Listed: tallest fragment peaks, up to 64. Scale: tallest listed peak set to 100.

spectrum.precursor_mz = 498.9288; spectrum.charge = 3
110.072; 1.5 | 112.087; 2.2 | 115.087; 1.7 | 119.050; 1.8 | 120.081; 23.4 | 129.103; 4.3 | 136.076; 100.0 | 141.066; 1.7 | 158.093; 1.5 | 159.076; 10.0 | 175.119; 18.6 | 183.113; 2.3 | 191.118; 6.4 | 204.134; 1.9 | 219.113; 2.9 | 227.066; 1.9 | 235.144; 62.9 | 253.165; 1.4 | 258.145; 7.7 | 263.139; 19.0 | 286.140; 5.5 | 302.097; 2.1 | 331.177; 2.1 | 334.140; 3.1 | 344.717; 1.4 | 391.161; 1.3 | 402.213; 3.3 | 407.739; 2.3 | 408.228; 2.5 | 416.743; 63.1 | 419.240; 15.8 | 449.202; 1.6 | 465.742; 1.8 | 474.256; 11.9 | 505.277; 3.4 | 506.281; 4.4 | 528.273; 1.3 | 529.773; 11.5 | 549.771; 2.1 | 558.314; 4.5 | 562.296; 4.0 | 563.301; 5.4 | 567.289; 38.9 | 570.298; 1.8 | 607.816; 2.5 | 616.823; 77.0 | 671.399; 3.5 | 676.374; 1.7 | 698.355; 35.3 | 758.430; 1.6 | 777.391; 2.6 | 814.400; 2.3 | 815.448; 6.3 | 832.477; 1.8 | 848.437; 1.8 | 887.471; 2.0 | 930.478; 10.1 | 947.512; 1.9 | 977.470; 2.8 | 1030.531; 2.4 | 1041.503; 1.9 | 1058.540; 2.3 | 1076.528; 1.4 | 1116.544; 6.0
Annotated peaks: imm. Y (136.08), y10 2+ (616.82), y7 2+ (416.74), a2 (235.14), y9 2+ (567.29), y11 2+ (698.36), imm. F (120.08), b2 (263.14), y1 (175.12), y3 (419.24), y8 2+ (474.26), y8-NH3 (930.48), internal GSL (258.15), y7-NH3 (815.45), y9-NH3 (1116.54), internal VE[Carbamidomethyl] (286.14), y4-NH3 (558.31), y5-NH3 (671.40), y3-NH3 (402.21), y7-NH3 2+ (408.23), y10-H2O 2+ (607.82), y7-H2O 2+ (407.74), imm. R-NH3 (112.09), internal E[Carbamidomethyl]D (302.10), y8 (947.51), y8-NH3 2+ (465.74), y7 (832.48), y6-NH3 (758.43), internal YVE[Carbamidomethyl] (449.20), y1-NH3 (158.09), b9 (1076.53), y5 2+ (344.72)
First choice: VYVE[Carbamidomethyl]DGSLRPFR
Estimated confidence: probable
Modified residues: carbamidomethylation on E4
Chemical formula: C67H103N19O20
Calculated monoisotopic mass: 1493.7627 Da
Error: +1.3 ppm
Explained intensity: 85%
Backbone bonds with an ion: 8 of 11
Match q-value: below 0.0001
Observed mass: 1493.765 Da
Order taken from the database: G6-S7, L8-R9, P10-F11

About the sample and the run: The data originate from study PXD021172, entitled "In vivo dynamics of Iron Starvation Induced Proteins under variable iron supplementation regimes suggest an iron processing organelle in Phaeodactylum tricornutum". Origin (species): Phaeodactylum tricornutum. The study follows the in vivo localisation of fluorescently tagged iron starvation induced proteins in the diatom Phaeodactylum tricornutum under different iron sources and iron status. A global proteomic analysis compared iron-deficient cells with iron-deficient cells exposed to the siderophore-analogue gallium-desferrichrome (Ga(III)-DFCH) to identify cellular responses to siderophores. The sample: material: cells. Proteolytic enzyme: trypsin. The instrument was Q Exactive Plus.